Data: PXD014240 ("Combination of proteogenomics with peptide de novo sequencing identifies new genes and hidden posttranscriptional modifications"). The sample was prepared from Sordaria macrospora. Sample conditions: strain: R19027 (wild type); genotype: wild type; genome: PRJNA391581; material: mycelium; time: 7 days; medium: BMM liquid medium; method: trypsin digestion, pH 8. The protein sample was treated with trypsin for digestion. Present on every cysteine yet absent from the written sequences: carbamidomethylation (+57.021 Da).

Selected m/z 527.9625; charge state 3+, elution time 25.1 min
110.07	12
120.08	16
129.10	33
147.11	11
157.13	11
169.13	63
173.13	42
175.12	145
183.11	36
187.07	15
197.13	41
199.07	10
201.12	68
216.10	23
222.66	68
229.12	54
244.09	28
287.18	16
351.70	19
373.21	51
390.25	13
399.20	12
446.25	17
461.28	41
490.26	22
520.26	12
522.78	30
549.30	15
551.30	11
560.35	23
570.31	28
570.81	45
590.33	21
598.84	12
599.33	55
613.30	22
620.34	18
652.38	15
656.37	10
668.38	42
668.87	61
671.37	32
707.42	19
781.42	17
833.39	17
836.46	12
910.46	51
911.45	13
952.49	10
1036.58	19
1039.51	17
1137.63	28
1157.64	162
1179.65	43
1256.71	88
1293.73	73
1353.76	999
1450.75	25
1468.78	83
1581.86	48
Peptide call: IDPVIGREEEIRR - 99%
Mods: none
Molecular formula: C67H116N22O22
Theoretical neutral mass: 1580.8635 Da
Intensity explained: 69%
Bonds covered: 9 of 12
Observed mass: 1580.866 Da
Order not shown by the fragments: G6-E8, I11-R12
Matched peaks: y11+ = 1353.76 | y9+ = 1157.64 | y1+ = 175.12 | y10+ = 1256.71 | y12+ = 1468.78 | y3++ = 222.66 | a2+ = 201.12 | internal PV-CO = 169.13 | y11-NH3++ = 668.87 | b2+ = 229.12 | precursor+ = 1581.86 | y9-NH3++ = 570.81 | y11-H2O++ = 668.38 | internal PV = 197.13 | y8++ = 522.78 | y9-H2O++ = 570.31 | y12+++ = 490.26 | y5++ = 351.70 | y10-NH3++ = 620.34 | y4++ = 287.18 | internal PVIGRE = 652.38